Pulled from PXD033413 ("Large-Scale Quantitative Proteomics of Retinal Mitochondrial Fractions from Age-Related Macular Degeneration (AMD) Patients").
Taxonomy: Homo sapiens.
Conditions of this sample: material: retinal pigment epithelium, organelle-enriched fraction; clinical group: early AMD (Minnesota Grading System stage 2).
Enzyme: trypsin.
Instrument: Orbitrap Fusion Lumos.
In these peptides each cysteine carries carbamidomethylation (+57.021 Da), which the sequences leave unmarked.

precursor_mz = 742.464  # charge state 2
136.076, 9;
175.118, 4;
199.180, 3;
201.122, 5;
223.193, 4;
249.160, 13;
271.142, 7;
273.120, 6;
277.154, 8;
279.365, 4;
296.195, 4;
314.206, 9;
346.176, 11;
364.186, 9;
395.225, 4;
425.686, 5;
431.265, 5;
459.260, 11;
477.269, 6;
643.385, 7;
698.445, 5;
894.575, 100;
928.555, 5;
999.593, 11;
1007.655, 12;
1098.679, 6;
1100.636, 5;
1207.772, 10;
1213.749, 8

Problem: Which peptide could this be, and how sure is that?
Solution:
  YISLLPVIPVTLR - 99%

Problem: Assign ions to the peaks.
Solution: 175.118 [y1], 894.575 [y8], 1007.655 [y9], 1207.772 [y11], 277.154 [b2], 364.186 [b3], 477.269 [b4], 346.176 [b3-18], 459.260 [b4-18], 249.160 [a2], 201.122 [IS internal], 296.195 [ISL-18 internal], 314.206 [ISL internal], 136.076 [Y immonium]
Looks chimeric with: SANLVAATLGAILNR, charge 2, m/z 742.43; its peaks: 273.120 [b3], 643.385 [y6], 928.555 [y9], 999.593 [y10]